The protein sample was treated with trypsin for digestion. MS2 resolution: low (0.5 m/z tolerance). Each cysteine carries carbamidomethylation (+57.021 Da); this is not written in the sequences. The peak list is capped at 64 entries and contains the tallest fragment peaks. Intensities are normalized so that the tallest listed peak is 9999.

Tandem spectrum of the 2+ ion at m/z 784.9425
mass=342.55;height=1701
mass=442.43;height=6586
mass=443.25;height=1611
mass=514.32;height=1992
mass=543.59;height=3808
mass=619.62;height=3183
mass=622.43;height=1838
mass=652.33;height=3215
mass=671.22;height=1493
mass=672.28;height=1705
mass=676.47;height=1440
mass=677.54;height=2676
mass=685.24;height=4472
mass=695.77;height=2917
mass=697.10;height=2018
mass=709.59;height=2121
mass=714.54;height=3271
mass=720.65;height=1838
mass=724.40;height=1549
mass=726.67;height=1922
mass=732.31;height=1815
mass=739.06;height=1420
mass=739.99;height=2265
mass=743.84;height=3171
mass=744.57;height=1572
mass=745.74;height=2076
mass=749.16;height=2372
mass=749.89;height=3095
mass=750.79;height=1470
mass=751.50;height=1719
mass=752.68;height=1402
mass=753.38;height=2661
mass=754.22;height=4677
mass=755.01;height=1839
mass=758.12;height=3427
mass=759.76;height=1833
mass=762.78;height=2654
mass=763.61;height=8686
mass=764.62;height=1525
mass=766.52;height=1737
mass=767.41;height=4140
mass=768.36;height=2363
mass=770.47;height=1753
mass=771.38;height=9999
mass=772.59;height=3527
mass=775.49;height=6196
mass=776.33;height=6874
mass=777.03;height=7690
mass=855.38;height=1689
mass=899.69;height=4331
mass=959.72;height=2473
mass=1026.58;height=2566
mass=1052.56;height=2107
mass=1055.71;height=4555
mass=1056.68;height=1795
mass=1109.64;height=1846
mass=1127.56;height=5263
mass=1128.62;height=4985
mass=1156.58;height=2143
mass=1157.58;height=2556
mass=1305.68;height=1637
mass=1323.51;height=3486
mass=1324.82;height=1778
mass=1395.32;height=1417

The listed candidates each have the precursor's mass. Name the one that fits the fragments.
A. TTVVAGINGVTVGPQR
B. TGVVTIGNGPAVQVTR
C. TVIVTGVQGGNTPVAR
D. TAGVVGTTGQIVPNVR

TVIVTGVQGGNTPVAR, labeled C.

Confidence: 99%
Ion assignments: 442.43 y4, 443.25 y4 iso1, 514.32 b5, 543.59 y5, 685.24 y14²⁺, 714.54 y7, 771.38 y8, 776.33 p-H2O²⁺, 899.69 y9, 1026.58 b11, 1055.71 y11, 1056.68 y11 iso1, 1109.64 b12-H2O, 1127.56 b12, 1156.58 y12